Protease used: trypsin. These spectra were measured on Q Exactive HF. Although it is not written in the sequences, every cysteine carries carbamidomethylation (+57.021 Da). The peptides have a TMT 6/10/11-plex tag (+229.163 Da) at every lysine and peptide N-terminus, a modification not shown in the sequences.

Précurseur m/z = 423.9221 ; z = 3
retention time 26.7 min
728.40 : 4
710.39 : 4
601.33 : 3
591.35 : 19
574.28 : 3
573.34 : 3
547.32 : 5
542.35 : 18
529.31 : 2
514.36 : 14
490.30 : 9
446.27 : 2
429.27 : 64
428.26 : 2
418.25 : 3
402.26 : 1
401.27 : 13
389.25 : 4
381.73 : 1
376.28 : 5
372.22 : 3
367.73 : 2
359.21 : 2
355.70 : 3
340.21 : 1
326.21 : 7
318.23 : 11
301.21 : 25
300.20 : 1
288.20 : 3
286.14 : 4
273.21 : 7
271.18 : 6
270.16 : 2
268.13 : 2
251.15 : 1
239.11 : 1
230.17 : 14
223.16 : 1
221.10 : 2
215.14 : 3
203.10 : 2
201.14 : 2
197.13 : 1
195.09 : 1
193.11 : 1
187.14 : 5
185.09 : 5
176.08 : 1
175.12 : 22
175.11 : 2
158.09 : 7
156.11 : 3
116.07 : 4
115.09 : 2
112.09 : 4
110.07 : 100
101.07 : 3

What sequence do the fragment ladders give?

The neutral mass of the precursor (m/z 423.9221, 3+) is 1268.744 Da.

y-ion ladder, read starting at the C-terminus, from H2O plus a proton (19.018):
y1 175.12: +156.10 = R
y2 288.20: +113.08 = L/I
y3 389.25: +101.05 = T
y4 490.30: +101.05 = T
y5 591.35: +101.05 = T
y6 728.40: +137.05 = H
Remaining mass between the last y ion and MH+: 541.35 = perhaps R + R, after taking off the terminal +229.16

b ions: N-terminus first, starting mass one proton (1.007):
b1 301.21: +300.20 = A with the terminal +229.16
b2 429.27: +128.06 = Q
b3 542.35: +113.08 = L/I

matched_peptide = AQLHTTTLR; calculated_mass = 1268.740 Da. The ladders do not distinguish L from I.

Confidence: high
Peak assignments: 175.12 = y1, 288.20 = y2, 389.25 = y3, 490.30 = y4, 591.35 = y5, 728.40 = y6, 301.21 = b1, 429.27 = b2, 542.35 = b3, 340.21 = b4++, 158.09 = y1-NH3, 271.18 = y2-NH3, 372.22 = y3-NH3, 573.34 = y5-H2O, 710.39 = y6-H2O, 355.70 = y6-H2O++, 381.73 = b5-H2O++, 273.21 = a1, 401.27 = a2, 514.36 = a3, 175.11 = int(TT-CO), 185.09 = int(TT-H2O), 187.14 = int(TL-CO), 197.13 = int(TL-H2O), 203.10 = int(TT), 215.14 = int(TL), 221.10 = int(HT-H2O), 223.16 = int(LH-CO), 239.11 = int(HT), 251.15 = int(LH), 101.07 = immonium Q, 110.07 = immonium H, 112.09 = immonium R-NH3, 230.17 = whole tag